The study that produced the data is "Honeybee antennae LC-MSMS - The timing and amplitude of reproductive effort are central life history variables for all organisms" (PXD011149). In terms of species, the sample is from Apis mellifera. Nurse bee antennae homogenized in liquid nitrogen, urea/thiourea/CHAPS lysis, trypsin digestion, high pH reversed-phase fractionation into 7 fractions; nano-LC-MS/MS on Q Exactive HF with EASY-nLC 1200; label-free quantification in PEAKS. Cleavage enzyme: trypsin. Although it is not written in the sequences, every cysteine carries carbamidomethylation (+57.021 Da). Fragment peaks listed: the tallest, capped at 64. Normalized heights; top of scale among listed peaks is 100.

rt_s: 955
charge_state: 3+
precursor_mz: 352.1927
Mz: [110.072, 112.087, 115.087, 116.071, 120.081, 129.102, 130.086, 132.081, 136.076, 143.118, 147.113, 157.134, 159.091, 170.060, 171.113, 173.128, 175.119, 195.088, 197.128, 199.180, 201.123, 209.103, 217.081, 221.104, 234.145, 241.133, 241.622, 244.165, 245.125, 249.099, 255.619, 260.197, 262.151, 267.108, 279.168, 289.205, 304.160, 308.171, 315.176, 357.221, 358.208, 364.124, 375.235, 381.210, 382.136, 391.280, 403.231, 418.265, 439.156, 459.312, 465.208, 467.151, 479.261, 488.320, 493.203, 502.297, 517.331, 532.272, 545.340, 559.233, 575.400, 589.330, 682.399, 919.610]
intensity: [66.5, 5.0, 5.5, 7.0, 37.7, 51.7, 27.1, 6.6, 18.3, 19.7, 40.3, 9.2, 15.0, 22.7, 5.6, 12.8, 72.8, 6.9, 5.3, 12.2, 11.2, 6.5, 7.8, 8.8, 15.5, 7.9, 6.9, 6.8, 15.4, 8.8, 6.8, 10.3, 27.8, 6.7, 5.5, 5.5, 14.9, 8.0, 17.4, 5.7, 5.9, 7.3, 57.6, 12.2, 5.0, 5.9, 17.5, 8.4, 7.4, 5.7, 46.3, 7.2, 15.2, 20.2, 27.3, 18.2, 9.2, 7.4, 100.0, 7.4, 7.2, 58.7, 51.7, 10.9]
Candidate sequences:
* KDEHGLISR | 99%
Modifications: none; Calculated monoisotopic mass: 1053.5567 Da; Precursor mass error: -0.4 ppm; Matched intensity: 42%; Cleavages seen: 6 of 8; Protein match: Protein lethal(2)essential for life (LOC724367, A0A7M7LI93); Organism: Apis mellifera
Interpreted peaks: 175.119: y1; 262.151: y2; 375.235: y3; 488.320: y4; 545.340: y5; 682.399: y6; 255.619: b4^2; 245.125: y2-NH3; 357.221: y3-H2O; 358.208: y3-NH3; 493.203: b4-NH3; 308.171: int. HGL; 364.124: int. DEH-H2O; 382.136: int. DEH; 439.156: int. DEHG; 110.072: imm(H); 112.087: imm(R-NH3)